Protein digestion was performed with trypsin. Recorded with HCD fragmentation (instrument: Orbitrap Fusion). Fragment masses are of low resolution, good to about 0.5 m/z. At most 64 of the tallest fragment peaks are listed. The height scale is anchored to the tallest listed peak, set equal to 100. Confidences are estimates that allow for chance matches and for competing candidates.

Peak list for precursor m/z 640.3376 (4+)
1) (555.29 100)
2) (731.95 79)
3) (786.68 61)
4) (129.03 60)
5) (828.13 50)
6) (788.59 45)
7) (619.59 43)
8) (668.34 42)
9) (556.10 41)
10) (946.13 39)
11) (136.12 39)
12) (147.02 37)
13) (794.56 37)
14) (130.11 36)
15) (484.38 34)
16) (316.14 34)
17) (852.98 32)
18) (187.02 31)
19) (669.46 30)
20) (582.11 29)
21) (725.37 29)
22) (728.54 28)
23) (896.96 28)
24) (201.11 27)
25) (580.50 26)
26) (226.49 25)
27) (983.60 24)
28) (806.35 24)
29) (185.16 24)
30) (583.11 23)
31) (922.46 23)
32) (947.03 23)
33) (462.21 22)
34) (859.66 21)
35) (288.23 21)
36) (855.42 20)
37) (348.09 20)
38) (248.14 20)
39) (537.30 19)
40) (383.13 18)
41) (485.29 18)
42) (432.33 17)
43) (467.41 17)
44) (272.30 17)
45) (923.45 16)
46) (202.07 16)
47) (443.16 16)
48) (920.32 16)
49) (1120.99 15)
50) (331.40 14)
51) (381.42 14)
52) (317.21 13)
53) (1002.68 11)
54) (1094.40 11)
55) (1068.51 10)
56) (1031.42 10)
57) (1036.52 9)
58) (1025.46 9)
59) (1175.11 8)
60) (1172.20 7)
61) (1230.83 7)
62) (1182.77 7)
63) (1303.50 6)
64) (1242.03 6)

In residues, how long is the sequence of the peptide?
22 residues in total.

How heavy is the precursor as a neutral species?
(m/z − 1.00728) × 4 = 2557.321 Da.

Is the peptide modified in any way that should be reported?
Yep: oxidation on M12.

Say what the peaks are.
| m/z | ion |
|---|---|
| 555.29 | b(5) |
| 731.95 | y(12)++ |
| 129.03 | a(1) or y(1)-H2O |
| 788.59 | y(13)++ |
| 619.59 | b(16)+++ |
| 668.34 | b(6) |
| 556.10 | b(5) M+1 |
| 946.13 | y(16)++ |
| 147.02 | y(1) |
| 484.38 | b(4) |
| 852.98 | y(14)++ |
| 725.37 | b(7) |
| 983.60 | b(9) |
| 855.42 | b(15)-H2O++ |
| 348.09 | y(3) |
| 537.30 | b(5)-H2O |
| 443.16 | y(4)-H2O |
| 1002.68 | y(17)++ |
| 1068.51 | a(10) |

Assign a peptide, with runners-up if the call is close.
1. RVVEALGEELFM(+15.99)EAHKEILNSK: near certain

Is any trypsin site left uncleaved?
2 altogether: after R1 and K16.